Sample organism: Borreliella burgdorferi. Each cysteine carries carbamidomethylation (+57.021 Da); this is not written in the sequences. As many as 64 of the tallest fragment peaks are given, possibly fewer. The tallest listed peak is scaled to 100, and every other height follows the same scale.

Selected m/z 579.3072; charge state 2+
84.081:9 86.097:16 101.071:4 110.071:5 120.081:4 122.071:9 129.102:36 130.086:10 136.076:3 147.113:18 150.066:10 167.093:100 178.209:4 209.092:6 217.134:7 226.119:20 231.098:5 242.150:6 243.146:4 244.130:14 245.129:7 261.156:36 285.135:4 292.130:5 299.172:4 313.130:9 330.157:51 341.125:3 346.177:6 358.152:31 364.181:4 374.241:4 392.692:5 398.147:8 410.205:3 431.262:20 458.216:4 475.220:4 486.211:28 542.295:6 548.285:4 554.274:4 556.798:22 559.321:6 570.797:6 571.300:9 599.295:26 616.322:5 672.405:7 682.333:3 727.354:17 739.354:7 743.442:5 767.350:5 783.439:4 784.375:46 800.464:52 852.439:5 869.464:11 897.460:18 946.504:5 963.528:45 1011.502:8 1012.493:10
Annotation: 147.113 (y1+ +K), 261.156 (y2+ +N), 374.241 (y3+ +L), 431.262 (y4+ +G), 727.354 (b5+), 364.181 (b5++), 784.375 (b6+ +G), 392.692 (b6++), 897.460 (b7+ +L), 1011.502 (b8+ +N), 129.102 (y1-H2O+), 130.086 (y1-NH3+), 243.146 (y2-H2O+), 244.130 (y2-NH3+), 767.350 (b6-NH3+), 869.464 (a7+), 570.797 (parent-NH3++), 84.081 (imm K-NH3), 86.097 (imm L/I), 136.076 (imm Y)
Assignment: Y[+79.9663]IKEIGLNK - 99%
Mods: phosphorylation on Y1
Error: +9.1 ppm
Explained intensity: 34%
Bond coverage: 4 of 8
Precursor neutral mass: 1156.600 Da